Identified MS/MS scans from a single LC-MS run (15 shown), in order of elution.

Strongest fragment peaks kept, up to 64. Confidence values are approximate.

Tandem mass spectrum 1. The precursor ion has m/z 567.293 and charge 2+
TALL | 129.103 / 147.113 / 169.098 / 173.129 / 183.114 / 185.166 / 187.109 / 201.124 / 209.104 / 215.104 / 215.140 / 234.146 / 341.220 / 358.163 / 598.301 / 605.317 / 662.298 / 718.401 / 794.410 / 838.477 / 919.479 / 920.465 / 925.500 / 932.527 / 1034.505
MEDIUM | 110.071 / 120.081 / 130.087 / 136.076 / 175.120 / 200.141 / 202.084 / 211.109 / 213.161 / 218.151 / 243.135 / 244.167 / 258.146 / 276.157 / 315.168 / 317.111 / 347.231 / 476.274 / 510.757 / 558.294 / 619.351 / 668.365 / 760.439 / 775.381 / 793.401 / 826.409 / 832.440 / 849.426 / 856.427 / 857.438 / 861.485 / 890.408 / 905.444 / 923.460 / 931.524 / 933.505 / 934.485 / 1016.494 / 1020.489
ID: VDSNIEELSK, 99%
PTMs: none | Monoisotopic mass: 1132.5612 Da | Precursor neutral mass: 1132.571 Da
Annotation: {"y8": 919.479, "y9": 1034.505, "y1-H2O": 129.103, "y5": 605.317, "b2": 215.104, "a2": 187.109, "y6": 718.401, "y1": 147.113, "y2": 234.146, "y4": 476.274, "y1-NH3": 130.087, "y3": 347.231, "y7": 832.440, "y9-H2O": 1016.494, "DSN internal": 317.111, "SNI internal": 315.168}

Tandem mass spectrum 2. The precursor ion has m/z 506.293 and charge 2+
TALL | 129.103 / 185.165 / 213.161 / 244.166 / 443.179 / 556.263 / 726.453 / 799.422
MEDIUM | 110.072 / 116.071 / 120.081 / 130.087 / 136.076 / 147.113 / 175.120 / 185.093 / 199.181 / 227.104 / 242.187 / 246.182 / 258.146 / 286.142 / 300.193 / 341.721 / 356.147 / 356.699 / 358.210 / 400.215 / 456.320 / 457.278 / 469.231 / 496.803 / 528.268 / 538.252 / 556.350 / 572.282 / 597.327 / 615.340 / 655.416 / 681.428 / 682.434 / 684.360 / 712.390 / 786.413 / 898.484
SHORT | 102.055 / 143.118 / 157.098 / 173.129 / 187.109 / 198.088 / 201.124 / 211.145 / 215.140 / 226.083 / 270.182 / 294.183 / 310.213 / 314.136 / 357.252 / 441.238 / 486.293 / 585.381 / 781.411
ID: DGIAVVVNPK, 90%
PTMs: none | Monoisotopic mass: 1010.5760 Da | Precursor neutral mass: 1010.571 Da
Annotation: {"y7": 726.453, "y2": 244.166, "y1-H2O": 129.103, "y6": 655.416, "b3": 286.142, "y5": 556.350, "y1": 147.113, "y3": 358.210, "y4": 457.278, "a3": 258.146, "y1-NH3": 130.087}

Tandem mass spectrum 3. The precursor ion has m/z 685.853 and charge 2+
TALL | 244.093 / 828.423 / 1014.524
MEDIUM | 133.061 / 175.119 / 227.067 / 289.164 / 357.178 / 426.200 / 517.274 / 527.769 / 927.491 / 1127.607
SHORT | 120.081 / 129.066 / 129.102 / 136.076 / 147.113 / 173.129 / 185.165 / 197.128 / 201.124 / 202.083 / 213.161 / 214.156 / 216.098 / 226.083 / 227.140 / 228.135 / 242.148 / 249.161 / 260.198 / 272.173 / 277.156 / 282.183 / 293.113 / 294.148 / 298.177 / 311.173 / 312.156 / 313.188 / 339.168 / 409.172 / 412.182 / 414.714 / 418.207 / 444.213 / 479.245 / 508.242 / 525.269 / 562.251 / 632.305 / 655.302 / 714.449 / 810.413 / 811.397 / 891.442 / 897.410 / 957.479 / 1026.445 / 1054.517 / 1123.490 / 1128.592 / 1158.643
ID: DQISVPVDVENR, 99%
PTMs: none | Monoisotopic mass: 1369.6838 Da | Precursor neutral mass: 1369.691 Da
Annotation: {"y7": 828.423, "b2": 244.093, "y9": 1014.524, "b4-H2O": 426.200, "y10": 1127.607, "y8": 927.491, "y4": 517.274, "b3": 357.178, "y1": 175.119, "b2-NH3": 227.067, "y2": 289.164, "b5-H2O": 525.269, "IS internal": 201.124, "b2-H2O": 226.083, "y7-NH3": 811.397, "a2": 216.098, "b4": 444.213, "y7++": 414.714, "PVD internal": 312.156, "b3-H2O": 339.168, "y3": 418.207, "IS-CO internal": 173.129, "VP internal": 197.128, "y5": 632.305, "y7-H2O": 810.413, "QI-CO internal": 214.156, "QI internal": 242.148}

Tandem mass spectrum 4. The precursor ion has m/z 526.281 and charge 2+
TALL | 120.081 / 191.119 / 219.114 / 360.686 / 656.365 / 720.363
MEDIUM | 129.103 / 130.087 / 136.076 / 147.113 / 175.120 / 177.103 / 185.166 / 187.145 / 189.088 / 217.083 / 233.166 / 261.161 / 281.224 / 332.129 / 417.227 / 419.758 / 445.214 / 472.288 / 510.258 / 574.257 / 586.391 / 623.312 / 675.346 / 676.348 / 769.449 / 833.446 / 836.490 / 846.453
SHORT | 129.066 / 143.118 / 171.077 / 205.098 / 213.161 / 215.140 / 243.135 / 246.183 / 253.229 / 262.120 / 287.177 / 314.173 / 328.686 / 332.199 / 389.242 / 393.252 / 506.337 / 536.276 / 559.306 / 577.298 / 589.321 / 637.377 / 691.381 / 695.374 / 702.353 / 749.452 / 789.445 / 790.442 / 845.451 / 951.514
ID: AFLPSM(ox)LEK, 99%
PTMs: oxidation on M6 | Monoisotopic mass: 1050.5420 Da | Precursor neutral mass: 1050.547 Da
Annotation: {"y6": 720.363, "b2": 219.114, "a2": 191.119, "y6-CH4SO": 656.365, "y6++": 360.686, "Imm-F": 120.081, "y7": 833.446, "y1": 147.113, "y7-CH4SO": 769.449, "y7++": 417.227, "y5": 623.312, "FL-CO internal": 233.166, "PSM(ox)LE internal": 574.257, "LPSM(ox) internal": 445.214, "y1-H2O": 129.103, "PSM(ox) internal": 332.129, "y1-NH3": 130.087, "FL internal": 261.161, "b3": 332.199, "y6-H2O": 702.353, "LE-CO internal": 215.140, "LE internal": 243.135, "y4": 536.276, "y6-CH4SO++": 328.686, "y3": 389.242}

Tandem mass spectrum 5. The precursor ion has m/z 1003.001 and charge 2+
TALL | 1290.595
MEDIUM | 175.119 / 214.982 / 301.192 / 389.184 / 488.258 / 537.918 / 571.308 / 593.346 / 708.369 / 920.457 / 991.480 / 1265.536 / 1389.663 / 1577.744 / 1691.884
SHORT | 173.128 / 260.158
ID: GTGIVTSVPSDAPDDYAALR, 90%
PTMs: none | Monoisotopic mass: 2003.9800 Da | Precursor neutral mass: 2003.987 Da
Annotation: {"y12": 1290.595, "y9": 991.480, "y5": 593.346, "y15": 1577.744, "y1": 175.119, "y8": 920.457, "y13": 1389.663, "y6": 708.369}

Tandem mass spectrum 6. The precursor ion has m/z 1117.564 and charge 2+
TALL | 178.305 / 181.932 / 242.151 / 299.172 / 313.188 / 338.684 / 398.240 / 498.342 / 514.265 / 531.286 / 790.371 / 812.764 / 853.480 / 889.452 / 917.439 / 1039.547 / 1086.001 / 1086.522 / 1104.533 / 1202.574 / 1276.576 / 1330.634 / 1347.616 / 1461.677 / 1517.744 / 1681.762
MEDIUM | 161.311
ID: AGIAQLYGIAGDTNVSGDQQQK, 90%
PTMs: none | Monoisotopic mass: 2233.0975 Da | Precursor neutral mass: 2233.113 Da
Annotation: {"y13": 1347.616, "y7": 790.371, "y12": 1276.576, "y15": 1517.744, "b4": 313.188, "y10": 1104.533, "y4": 531.286, "GIAG internal": 299.172, "y4-NH3": 514.265, "b3": 242.151, "y10-H2O": 1086.522, "y8": 889.452}

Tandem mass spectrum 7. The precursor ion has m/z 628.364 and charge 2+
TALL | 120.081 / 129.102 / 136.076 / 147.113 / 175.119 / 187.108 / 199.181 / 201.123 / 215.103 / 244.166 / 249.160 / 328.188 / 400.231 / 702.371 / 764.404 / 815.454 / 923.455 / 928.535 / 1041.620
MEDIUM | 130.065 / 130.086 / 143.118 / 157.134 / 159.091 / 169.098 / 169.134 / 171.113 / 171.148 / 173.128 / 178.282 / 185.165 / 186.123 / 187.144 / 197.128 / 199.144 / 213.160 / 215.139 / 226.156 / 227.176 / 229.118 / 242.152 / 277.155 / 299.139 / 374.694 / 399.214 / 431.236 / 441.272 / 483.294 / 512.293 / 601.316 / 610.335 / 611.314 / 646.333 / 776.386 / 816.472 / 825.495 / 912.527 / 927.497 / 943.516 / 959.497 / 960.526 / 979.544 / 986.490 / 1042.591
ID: DVLLLTLEDPK, 99%
PTMs: none | Monoisotopic mass: 1254.7071 Da | Precursor neutral mass: 1254.713 Da
Annotation: {"y2": 244.166, "b2": 215.103, "a2": 187.108, "y7": 815.454, "b3": 328.188, "y1-H2O": 129.102, "y6": 702.371, "y8": 928.535, "y9": 1041.620, "y1": 147.113, "y5": 601.316, "y1-NH3": 130.086, "y2-H2O": 226.156, "b4": 441.272}

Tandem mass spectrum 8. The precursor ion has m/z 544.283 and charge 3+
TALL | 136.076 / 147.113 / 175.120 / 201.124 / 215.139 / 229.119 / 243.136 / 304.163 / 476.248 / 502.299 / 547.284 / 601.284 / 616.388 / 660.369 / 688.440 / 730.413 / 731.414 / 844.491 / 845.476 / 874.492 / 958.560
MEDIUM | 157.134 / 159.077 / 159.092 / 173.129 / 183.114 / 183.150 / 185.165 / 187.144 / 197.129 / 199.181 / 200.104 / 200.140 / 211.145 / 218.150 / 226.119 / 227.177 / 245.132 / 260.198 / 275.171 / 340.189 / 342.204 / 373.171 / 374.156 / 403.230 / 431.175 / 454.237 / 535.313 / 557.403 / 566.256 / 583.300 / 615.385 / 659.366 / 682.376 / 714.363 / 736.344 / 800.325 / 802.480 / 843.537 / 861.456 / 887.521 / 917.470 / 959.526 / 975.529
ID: DIGSDLIDAALASNKQ, 99%
PTMs: none | Monoisotopic mass: 1629.8210 Da | Precursor neutral mass: 1629.827 Da
Annotation: {"a2": 201.124, "b2": 229.119, "y5": 547.284, "y4": 476.248, "y6": 660.369, "b6": 601.284, "b7": 714.363, "y9": 917.470, "DLI internal": 342.204, "b4": 373.171, "y2": 275.171}

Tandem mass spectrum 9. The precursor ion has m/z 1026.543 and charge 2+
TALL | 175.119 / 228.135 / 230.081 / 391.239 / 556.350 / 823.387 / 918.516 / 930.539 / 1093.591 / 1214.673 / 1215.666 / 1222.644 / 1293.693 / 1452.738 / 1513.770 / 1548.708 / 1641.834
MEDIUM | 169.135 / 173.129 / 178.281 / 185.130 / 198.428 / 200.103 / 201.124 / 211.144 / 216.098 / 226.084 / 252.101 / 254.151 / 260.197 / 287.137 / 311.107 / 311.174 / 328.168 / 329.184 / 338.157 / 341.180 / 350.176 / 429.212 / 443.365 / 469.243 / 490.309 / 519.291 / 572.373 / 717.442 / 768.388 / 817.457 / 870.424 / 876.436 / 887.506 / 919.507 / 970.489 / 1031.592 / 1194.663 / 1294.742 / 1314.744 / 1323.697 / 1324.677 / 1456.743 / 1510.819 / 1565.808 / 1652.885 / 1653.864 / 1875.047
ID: LSQASIEEYLNSNIVMLK, 99%
PTMs: none | Monoisotopic mass: 2051.0609 Da | Precursor neutral mass: 2051.071 Da
Annotation: {"y12": 1452.738, "y8": 918.516, "y3": 391.239, "b3-H2O": 311.174, "y4": 490.309, "y9": 1031.592, "SQA internal": 287.137, "y11": 1323.697, "y2": 260.197, "y10": 1194.663, "y14": 1652.885, "b2": 201.124, "y13": 1565.808, "b5-H2O": 469.243, "LNSN internal": 429.212, "a2": 173.129, "y6": 717.442, "b3": 329.184}

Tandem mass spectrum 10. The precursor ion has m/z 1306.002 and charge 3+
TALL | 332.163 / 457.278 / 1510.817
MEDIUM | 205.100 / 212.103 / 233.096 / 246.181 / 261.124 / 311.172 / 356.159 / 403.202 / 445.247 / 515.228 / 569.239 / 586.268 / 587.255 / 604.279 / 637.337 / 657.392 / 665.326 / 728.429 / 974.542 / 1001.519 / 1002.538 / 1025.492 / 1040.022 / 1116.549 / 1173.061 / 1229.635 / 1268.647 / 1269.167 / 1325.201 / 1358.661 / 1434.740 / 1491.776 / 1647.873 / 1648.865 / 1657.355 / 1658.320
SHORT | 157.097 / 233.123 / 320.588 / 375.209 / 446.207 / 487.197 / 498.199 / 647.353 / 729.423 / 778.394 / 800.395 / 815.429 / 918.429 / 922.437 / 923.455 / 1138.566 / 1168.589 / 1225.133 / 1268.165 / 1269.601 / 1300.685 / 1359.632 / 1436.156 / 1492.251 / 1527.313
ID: TMVASNPYAIGYISLGTVDESVHPLAIDGTDASIPNVK, 90%
PTMs: none | Monoisotopic mass: 3914.9612 Da | Precursor neutral mass: 3914.984 Da
Annotation: {"y4": 457.278, "b3": 332.163, "y15": 1510.817, "b2": 233.096, "y10": 1001.519, "NP internal": 212.103, "a2": 205.100, "y16 isotope": 1648.865, "PNV internal": 311.172, "y7": 728.429, "y28++": 1434.740, "y16": 1647.873, "b6-H2O": 586.268, "b4": 403.202, "PYAIGY internal": 665.326, "y12": 1229.635, "b6-NH3": 587.255, "PYAI internal": 445.247, "b6": 604.279, "y11": 1116.549, "PY internal": 261.124, "y2": 246.181, "y6": 657.392, "NPYA internal": 446.207, "y16-H2O++": 815.429, "y25++": 1268.165, "y13": 1300.685, "a4": 375.209}

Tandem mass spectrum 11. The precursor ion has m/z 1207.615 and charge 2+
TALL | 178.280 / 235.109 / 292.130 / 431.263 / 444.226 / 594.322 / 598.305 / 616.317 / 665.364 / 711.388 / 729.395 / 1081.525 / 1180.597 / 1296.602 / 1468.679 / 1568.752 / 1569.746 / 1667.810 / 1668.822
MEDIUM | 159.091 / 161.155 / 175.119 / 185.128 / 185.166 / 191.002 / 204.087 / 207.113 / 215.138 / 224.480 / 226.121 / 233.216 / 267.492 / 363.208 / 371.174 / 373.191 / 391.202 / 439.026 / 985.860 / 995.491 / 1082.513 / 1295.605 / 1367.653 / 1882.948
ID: SFGVAATLVTTADVSDDVAYNVAK, 90%
PTMs: none | Monoisotopic mass: 2413.2013 Da | Precursor neutral mass: 2413.215 Da
Annotation: {"y15": 1568.752, "b8-H2O": 729.395, "y6": 665.364, "b2": 235.109, "y11": 1180.597, "b5-H2O": 444.226, "b3": 292.130, "y4": 431.263, "y5": 594.322, "b7-H2O": 616.317, "y12 isotope": 1296.602, "y16": 1667.810, "y10": 1081.525, "b4-H2O": 373.191, "b4": 391.202, "a2": 207.113, "y12": 1295.605, "TL internal": 215.138}

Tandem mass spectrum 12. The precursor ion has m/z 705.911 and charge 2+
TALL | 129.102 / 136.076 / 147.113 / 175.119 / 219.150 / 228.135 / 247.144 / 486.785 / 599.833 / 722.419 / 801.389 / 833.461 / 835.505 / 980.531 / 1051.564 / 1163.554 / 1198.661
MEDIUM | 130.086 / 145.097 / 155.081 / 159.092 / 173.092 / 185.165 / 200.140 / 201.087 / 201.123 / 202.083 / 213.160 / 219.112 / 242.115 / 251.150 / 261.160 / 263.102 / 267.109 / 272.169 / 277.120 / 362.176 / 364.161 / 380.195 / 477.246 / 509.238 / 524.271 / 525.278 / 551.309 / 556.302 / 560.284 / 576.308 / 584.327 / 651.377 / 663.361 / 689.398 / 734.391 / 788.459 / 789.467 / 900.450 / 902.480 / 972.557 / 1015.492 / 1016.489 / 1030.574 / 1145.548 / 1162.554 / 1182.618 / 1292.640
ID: LVPEHLASYLIR, 99%
PTMs: none | Monoisotopic mass: 1409.8031 Da | Precursor neutral mass: 1409.807 Da
Annotation: {"y10++": 599.833, "y8++": 486.785, "y10": 1198.661, "y6": 722.419, "y7": 835.505, "Imm-Y": 136.076, "y1": 175.119, "y8": 972.557, "a2": 185.165, "PEHL internal": 477.246, "b6": 689.398, "b5": 576.308, "EHL internal": 380.195, "b2": 213.160, "y9++": 551.309, "y5": 651.377, "PEH internal": 364.161}

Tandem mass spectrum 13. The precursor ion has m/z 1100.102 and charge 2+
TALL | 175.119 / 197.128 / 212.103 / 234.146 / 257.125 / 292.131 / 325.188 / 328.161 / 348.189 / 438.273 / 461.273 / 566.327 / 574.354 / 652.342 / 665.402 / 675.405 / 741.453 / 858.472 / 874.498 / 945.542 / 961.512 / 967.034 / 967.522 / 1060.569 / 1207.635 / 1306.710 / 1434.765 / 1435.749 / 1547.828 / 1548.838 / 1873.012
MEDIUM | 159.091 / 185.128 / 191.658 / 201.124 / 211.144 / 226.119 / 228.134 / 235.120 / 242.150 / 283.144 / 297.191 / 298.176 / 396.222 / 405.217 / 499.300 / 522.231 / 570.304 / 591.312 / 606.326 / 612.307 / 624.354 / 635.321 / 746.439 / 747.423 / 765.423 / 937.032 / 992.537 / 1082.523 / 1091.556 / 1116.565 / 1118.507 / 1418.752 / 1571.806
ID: AGQAPNILQVFDAGAATIINSK, 99%
PTMs: none | Monoisotopic mass: 2198.1695 Da | Precursor neutral mass: 2198.189 Da
Annotation: {"PNI internal": 325.188, "b3": 257.125, "y12": 1207.635, "PN internal": 212.103, "y13": 1306.710, "y15 isotope": 1548.838, "y3": 348.189, "y4": 461.273, "y10": 945.542, "b15-H2O": 1435.749, "y15": 1547.828, "y11": 1060.569, "b4": 328.161, "y5": 574.354, "b7": 652.342, "y14": 1434.765, "PNIL internal": 438.273, "y2": 234.146, "PNILQV internal": 665.402, "PNILQ internal": 566.327, "y9": 874.498, "y6": 675.405, "y7": 746.439, "b8": 765.423, "b10": 992.537, "b7-NH3": 635.321, "b6-NH3": 522.231, "b8-H2O": 747.423, "LQ internal": 242.150, "NI internal": 228.134}

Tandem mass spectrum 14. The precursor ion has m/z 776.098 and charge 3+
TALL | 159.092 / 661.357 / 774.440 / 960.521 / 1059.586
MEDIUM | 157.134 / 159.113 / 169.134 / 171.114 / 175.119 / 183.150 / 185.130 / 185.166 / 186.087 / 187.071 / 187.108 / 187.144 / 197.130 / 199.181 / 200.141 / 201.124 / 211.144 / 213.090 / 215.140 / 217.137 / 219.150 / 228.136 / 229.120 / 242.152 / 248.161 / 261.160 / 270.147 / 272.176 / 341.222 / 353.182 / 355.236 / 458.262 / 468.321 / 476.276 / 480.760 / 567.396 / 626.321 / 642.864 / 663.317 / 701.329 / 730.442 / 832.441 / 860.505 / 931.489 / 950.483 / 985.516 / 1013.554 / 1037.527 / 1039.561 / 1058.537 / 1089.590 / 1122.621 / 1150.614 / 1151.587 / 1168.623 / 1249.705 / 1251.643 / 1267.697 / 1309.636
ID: AIIGLVNATEGEVVWLGQDLTK, 98%
PTMs: none | Monoisotopic mass: 2325.2580 Da | Precursor neutral mass: 2325.272 Da
Annotation: {"y6": 661.357, "y8": 960.521, "Imm-W": 159.092, "y7": 774.440, "y9": 1059.586, "a2": 157.134, "EV-CO internal": 201.124, "b12": 1168.623, "b4": 355.236, "b13": 1267.697, "y2": 248.161, "EV internal": 229.120, "b2": 185.130, "b12-H2O": 1150.614, "IG internal": 171.114, "EG internal": 187.071, "y4": 476.276, "b12-NH3": 1151.587, "LT-H2O internal": 197.130, "y8++": 480.760, "LT internal": 215.140, "NA internal": 186.087, "b5": 468.321, "b6": 567.396, "y4-H2O": 458.262, "LT-CO internal": 187.144}

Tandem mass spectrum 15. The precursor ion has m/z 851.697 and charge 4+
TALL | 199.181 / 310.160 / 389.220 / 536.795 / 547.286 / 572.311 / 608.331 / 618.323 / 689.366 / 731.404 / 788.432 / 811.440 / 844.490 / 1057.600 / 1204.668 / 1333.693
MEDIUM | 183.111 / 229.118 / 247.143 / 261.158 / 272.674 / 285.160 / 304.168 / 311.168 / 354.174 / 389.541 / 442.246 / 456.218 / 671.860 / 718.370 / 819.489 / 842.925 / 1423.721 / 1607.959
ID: FGVTAAAAVVAGGAAAGAAVEEQTEFNVILASAGANK, 90%
PTMs: none | Monoisotopic mass: 3402.7419 Da | Precursor neutral mass: 3402.759 Da
Annotation: {"b7": 618.323, "b6": 547.286, "y9": 844.490, "y8": 731.404, "b9": 788.432, "b8": 689.366, "y12": 1204.668, "y13": 1333.693, "y11": 1057.600, "y4": 389.220, "y2": 261.158, "b3": 304.168, "VE internal": 229.118}

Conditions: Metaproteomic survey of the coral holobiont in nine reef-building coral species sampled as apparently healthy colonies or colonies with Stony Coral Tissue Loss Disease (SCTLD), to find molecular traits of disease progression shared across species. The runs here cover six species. Sample conditions: organism: Diploria labyrinthiformis; material: coral nubbin (tissue with skeleton). Protease for the digest: trypsin. Instrument: Orbitrap Fusion Lumos.